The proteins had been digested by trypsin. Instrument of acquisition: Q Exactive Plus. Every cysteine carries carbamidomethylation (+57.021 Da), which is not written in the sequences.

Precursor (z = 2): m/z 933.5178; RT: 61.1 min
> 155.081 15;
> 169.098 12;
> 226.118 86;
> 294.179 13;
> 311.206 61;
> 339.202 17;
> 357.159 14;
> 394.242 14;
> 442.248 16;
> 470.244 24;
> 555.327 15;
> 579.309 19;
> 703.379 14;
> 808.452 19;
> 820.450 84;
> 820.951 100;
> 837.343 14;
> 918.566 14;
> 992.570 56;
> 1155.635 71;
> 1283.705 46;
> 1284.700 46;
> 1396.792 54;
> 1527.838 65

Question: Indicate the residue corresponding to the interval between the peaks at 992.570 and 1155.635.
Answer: The gap comes to 163.065. The residue that fits is tyrosine (Y), residue mass 163.063.

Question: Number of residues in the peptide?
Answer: 17 residues in total.

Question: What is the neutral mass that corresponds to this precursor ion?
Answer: 1865.021 Da [(m/z − 1.00728) × 2].

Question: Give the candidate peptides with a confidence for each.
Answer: GPAIMLQYALVQYALSK [99%]

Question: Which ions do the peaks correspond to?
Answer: 155.081 -> b2 | 169.098 -> internal-PA | 226.118 -> b3 | 311.206 -> a4 | 339.202 -> b4 | 442.248 -> a5 | 470.244 -> b5 | 808.452 -> y7 | 820.951 -> y14^2 | 992.570 -> y9 | 1155.635 -> y10 | 1283.705 -> y11 | 1284.700 -> y11+i | 1396.792 -> y12 | 1527.838 -> y13

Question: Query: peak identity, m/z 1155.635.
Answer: The peak at m/z 1155.635 is y10: the last 10 residues (YALVQYALSK), charge 1+.